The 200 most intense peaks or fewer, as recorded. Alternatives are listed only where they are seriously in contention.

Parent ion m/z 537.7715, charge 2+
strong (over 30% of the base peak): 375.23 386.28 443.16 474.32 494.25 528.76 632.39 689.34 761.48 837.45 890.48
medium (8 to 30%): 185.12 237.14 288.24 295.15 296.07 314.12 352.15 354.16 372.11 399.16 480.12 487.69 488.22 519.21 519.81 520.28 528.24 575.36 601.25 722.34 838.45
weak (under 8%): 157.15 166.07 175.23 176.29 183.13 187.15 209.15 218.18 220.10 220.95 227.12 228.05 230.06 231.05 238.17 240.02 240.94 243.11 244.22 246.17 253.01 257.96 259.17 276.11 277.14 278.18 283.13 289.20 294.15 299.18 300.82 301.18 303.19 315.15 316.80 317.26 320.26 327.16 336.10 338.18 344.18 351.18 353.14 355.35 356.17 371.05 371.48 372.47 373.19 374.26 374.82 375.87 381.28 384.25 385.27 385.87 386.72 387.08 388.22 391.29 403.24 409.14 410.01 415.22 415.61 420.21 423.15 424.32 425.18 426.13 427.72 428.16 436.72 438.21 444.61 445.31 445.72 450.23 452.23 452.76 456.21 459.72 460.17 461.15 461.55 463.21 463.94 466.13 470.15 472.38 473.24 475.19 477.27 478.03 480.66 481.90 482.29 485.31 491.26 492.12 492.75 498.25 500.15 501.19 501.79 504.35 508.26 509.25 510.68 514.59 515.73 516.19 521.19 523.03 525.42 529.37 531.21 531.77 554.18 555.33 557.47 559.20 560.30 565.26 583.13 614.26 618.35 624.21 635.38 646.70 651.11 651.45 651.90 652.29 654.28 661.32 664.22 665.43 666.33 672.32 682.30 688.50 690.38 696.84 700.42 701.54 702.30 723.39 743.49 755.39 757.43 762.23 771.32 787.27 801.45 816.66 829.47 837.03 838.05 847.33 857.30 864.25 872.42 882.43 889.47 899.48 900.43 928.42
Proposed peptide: SPEEGTVSIR (confidence 0.99)
Modified residues: none
Formula: C44H75N13O18
Calculated monoisotopic mass: 1073.5353 Da
Explained intensity: 42%
Bonds covered: 9 of 9
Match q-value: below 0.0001
Organism: Prymnesium parvum
Measured neutral mass: 1073.528 Da
Marked peaks: 175.23 [y1]; 288.24 [y2]; 375.23 [y3]; 474.32 [y4]; 575.36 [y5]; 632.39 [y6]; 761.48 [y7]; 890.48 [y8]; 494.25 [y9(2+)]; 185.12 [b2]; 314.12 [b3]; 443.16 [b4]; 500.15 [b5]; 601.25 [b6]; 700.42 [b7]; 900.43 [b9]; 296.07 [b3-H2O]; 425.18 [b4-H2O]; 482.29 [b5-H2O]; 682.30 [b7-H2O]; 882.43 [b9-H2O]; 415.22 [a4]; 528.76 [precursor-H2O(2+)]; 426.13 [b4-H2O 13C]; 475.19 [y4 13C]; 701.54 [b7 13C]

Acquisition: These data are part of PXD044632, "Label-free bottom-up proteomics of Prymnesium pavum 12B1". Origin (species): Prymnesium parvum. The enzyme used for digestion was trypsin. Data were collected with CID fragmentation on Orbitrap Fusion. Low-resolution MS/MS; allow 0.5 m/z on fragment masses.